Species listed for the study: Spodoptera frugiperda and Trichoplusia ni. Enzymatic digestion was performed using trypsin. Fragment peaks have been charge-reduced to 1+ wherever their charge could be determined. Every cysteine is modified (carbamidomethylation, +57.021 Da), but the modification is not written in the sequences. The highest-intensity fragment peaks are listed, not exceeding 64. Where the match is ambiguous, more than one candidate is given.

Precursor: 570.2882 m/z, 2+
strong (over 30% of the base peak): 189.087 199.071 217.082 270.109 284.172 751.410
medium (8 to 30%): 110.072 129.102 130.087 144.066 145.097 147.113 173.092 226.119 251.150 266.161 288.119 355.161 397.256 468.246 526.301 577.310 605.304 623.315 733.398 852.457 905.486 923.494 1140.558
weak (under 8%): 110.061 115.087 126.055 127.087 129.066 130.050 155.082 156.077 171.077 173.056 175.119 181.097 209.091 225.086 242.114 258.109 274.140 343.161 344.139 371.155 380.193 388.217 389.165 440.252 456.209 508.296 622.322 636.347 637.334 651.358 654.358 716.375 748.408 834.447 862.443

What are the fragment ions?
147.113 [y1]; 284.172 [y2]; 397.256 [y3]; 526.301 [y4]; 654.358 [y5]; 751.410 [y6]; 852.457 [y7]; 923.494 [y8]; 217.082 [b2]; 288.119 [b3]; 389.165 [b4]; 129.102 [y1-H2O]; 130.087 [y1-NH3]; 266.161 [y2-H2O]; 636.347 [y5-H2O]; 637.334 [y5-NH3]; 733.398 [y6-H2O]; 834.447 [y7-H2O]; 905.486 [y8-H2O]; 199.071 [b2-H2O]; 270.109 [b3-H2O]; 371.155 [b4-H2O]; 189.087 [a2]; 145.097 [int. TA-CO]; 155.082 [int. TA-H2O]; 173.092 [int. TA]; 226.119 [int. PQ]; 251.150 [int. LH]; 258.109 [int. QE]; 274.140 [int. TAT]; 355.161 [int. PQE]; 380.193 [int. ELH]; 456.209 [int. TPQE]; 468.246 [int. PQEL]; 605.304 [int. PQELH]; 110.072 [H immonium]

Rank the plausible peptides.
DTATPQELHK - confident, 99%

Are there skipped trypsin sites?
The peptide contains none.

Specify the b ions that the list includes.
b2, b3 and b4.

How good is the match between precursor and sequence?
The mass error is 0.0 ppm, as the calculated m/z is 570.2882.

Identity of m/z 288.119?
The identity of the m/z 288.119 peak is b3: the first 3 residues (DTA), charge 1+.